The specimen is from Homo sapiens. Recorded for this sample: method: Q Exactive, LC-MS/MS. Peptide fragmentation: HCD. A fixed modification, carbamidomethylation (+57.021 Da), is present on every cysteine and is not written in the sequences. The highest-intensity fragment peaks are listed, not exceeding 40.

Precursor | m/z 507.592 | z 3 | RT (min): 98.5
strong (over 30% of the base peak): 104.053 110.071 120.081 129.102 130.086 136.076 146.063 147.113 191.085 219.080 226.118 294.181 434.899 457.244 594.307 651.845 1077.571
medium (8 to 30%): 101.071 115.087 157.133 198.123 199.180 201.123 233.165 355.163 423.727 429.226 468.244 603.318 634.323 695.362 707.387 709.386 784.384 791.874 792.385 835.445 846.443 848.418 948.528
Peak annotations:
  147.113 y1
  294.181 y2
  457.244 y3
  594.307 y4
  707.387 y5
  835.445 y6
  948.528 y7
  1077.571 y8
  603.318 y9++
  651.845 y10++
  434.899 y10+++
  695.362 y11++
  219.080 b2
  129.102 y1-H2O
  130.086 y1-NH3
  191.085 a2
  198.123 internal PQ-CO
  226.118 internal PQ
  355.163 internal PQE
  468.244 internal PQEL
  709.386 internal PQELQL
  101.071 Q immonium
  104.053 M immonium
  110.071 H immonium
  120.081 F immonium
  136.076 Y immonium
Top candidate: MSPQELQLHYFK (99%)
Mods: none; Chemical formula: C70H105N17O19S; Calculated monoisotopic mass: 1519.7493 Da; Explained intensity: 78%; Backbone bonds with an ion: 11 of 11; Source protein: Multiple coagulation factor deficiency protein 2 (MCFD2, Q8NI22); Protein's organism: Homo sapiens; Order not shown by the fragments: none